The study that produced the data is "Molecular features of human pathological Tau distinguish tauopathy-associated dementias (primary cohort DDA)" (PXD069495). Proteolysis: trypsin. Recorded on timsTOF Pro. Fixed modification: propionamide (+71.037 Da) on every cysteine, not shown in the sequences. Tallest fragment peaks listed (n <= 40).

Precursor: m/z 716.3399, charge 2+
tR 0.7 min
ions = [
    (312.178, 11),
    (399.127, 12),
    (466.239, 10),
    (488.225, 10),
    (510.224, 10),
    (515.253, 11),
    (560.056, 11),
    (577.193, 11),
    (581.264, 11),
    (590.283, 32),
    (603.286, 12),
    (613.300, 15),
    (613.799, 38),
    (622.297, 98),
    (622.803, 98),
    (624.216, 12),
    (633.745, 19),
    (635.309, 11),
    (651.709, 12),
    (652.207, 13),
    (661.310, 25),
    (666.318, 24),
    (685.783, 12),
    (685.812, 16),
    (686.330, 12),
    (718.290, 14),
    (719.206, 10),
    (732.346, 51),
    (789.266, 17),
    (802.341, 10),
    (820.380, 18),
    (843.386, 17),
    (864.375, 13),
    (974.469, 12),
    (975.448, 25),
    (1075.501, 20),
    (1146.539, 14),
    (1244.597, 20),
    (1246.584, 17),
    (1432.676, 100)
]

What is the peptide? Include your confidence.
- TSPATNQAAGQEEK 0.99

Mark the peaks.
y4-H2O (515.253) | y5 (590.283) | y12-H2O²⁺ (613.300) | y12²⁺ (622.297) | y12²⁺ 13C (622.803) | y6 (661.310) | y7 (732.346) | y8-NH3 (843.386) | y9 (974.469) | y10 (1075.501) | y11 (1146.539)